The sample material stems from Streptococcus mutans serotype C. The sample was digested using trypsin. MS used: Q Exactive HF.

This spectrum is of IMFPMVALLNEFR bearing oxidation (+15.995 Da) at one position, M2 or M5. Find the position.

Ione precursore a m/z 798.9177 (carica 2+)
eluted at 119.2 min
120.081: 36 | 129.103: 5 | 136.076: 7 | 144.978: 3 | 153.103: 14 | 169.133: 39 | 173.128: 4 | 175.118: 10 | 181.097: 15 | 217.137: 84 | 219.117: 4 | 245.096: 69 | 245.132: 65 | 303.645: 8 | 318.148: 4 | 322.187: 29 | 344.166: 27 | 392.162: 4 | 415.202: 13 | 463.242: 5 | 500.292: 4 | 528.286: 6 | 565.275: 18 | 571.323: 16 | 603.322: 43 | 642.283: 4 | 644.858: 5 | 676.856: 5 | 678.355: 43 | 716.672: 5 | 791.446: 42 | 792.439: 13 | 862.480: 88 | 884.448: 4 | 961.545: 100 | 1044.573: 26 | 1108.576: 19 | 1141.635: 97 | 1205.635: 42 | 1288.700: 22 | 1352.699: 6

M5 carries the modification: IMFPM[+15.9949]VALLNEFR. A fit to b_2+ at 245.132, y_10++ at 603.322 and y_10+ at 1205.635 is obtained with M5 and not with M2.

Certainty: almost certain
Fragment ions:
F immonium	120.08
y_1+	175.12
a_2+	217.14
PM[+15.9949] internal	245.10
b_2+	245.13
M[+15.9949]VA internal	318.15
y_2+	322.19
PM[+15.9949]V internal	344.17
FPM[+15.9949] internal	392.16
PM[+15.9949]VA internal	415.20
PM[+15.9949]VAL internal	528.29
y_4+	565.28
y_10-CH4SO++	571.32
y_10++	603.32
y_11-CH4SO++	644.86
y_11++	676.86
y_5+	678.36
y_6+	791.45
y_7+	862.48
y_8+	961.55
y_9+	1108.58
y_10-CH4SO+	1141.64
y_10+	1205.64
y_11-CH4SO+	1288.70
y_11+	1352.70